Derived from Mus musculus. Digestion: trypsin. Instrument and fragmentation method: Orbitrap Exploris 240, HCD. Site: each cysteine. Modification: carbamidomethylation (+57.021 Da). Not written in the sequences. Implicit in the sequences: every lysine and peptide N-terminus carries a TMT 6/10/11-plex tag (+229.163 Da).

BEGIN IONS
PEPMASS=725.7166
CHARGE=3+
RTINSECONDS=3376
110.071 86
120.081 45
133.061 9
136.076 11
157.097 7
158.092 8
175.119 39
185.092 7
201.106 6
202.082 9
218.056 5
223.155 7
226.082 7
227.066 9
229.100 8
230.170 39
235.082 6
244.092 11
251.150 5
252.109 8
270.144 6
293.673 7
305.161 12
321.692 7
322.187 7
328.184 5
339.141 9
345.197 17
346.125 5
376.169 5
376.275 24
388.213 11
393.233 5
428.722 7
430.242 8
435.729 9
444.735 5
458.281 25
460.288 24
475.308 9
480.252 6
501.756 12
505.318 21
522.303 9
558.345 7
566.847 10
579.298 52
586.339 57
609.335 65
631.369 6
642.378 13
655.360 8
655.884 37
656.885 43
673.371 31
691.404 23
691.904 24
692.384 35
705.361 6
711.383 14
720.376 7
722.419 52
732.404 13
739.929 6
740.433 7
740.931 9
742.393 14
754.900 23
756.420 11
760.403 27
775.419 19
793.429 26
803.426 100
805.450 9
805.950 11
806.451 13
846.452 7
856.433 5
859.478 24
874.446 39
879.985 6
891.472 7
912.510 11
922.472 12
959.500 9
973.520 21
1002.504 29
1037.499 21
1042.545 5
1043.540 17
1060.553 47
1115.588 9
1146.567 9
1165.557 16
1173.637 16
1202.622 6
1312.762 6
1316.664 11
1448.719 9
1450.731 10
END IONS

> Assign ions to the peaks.
immonium H 110.071
y5 609.335
b3 586.339
y6 722.419
y9 1060.553
immonium F 120.081
b6 874.446
intact tag 230.170
y1 175.119
b4 673.371
b7 1002.504
b5 760.403
b2 458.281
y7 859.478
y8 973.520
b1 345.197
y10 1173.637
b5-H2O 742.393
a5 732.404
y2-NH3 305.161
b10 1316.664
b8 1115.588
y4 522.303
int(SN) 202.082
int(SNH) 339.141
int(NH) 252.109
b4-H2O 655.360
y7²⁺ 430.242
y1-NH3 158.092
int(HI-CO) 223.155
a6 846.452
a3 558.345
y2 322.187
b9 1202.622
b6-H2O 856.433
y9-H2O 1042.545
int(HI) 251.150

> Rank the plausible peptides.
DLQSSNQLSNHISSLFR, secure

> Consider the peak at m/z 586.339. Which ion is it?
Assignment for m/z 586.339: b3, i.e. the first 3 residues (DLQ), charge 1+.

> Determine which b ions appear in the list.
b1, b2, b3, b4, b5, b6, b7, b8, b9 and b10.

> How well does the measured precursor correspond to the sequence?
That is an error of -0.1 ppm, since the calculated m/z is 725.7167.